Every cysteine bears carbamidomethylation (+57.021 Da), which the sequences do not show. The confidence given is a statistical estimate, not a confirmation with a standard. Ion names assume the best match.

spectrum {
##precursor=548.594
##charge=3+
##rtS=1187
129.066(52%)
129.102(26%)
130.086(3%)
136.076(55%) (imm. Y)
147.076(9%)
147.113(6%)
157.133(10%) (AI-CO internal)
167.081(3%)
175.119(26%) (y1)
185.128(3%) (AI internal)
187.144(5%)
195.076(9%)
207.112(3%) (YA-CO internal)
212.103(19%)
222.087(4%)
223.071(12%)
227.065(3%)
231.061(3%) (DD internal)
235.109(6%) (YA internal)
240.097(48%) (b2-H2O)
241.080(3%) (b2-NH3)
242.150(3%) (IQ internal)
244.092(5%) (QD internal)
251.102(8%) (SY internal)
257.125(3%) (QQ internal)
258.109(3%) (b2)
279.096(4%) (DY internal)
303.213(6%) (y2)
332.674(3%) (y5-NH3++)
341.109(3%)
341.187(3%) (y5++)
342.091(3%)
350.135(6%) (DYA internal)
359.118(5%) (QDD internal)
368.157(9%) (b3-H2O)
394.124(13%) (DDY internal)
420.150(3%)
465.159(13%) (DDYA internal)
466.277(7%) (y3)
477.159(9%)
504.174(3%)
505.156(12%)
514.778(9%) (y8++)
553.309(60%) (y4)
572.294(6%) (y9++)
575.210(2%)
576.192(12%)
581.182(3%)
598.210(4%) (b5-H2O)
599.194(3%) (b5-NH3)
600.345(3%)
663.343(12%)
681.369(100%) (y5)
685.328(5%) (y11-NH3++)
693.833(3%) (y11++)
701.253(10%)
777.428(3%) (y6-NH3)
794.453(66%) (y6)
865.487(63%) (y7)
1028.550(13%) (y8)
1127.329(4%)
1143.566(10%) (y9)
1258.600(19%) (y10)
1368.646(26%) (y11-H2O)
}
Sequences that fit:
1) EQQDDYAIQSYKR, probability 0.99
Chemical formula: C70H106N20O26 | Calculated monoisotopic mass: 1642.7587 Da | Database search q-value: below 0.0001 | Species: Sordaria macrospora

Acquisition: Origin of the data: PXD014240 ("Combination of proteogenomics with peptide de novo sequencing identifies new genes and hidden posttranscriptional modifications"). Organism of origin: Sordaria macrospora. Sample conditions: strain: R19027 (wild type); genotype: wild type; genome: PRJNA391581; material: mycelium; time: 7 days; medium: BMM liquid medium; method: trypsin digestion, pH 8. enzyme=trypsin.